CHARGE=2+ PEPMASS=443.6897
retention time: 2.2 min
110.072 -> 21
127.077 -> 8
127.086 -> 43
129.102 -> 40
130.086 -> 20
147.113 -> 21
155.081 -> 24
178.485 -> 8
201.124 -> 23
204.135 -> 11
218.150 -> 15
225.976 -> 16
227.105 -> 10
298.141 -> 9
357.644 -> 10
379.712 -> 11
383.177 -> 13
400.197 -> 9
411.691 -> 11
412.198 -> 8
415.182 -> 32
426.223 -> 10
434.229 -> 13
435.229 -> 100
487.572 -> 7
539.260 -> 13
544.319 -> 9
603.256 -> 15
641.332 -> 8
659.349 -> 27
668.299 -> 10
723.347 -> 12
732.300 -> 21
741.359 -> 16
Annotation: [(110.072, "immonium H"), (127.086, "a2"), (129.102, "y1-18"), (130.086, "y1-17"), (147.113, "y1"), (155.081, "b2"), (204.135, "y2"), (357.644, "y6-18^2+"), (411.691, "prec-64^2+"), (415.182, "y7^2+"), (539.260, "y5-64"), (603.256, "y5"), (668.299, "y6-64"), (732.300, "y6")]
Peptide call: GPEDM(+15.99)HGK 99%
Mods: oxidation on M5; Elemental formula: C35H55N11O14S; Monoisotopic mass: 885.3651 Da; Explained intensity: 47%; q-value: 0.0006; Precursor neutral mass: 885.365 Da; Order not fixed by the main ion series: D4-H6

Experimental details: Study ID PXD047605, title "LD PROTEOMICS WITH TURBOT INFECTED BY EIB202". Source species: Scophthalmus maximus. Proteins were proteolysed with trypsin. The instrument in this experiment was Q Exactive HF; ions were fragmented by HCD.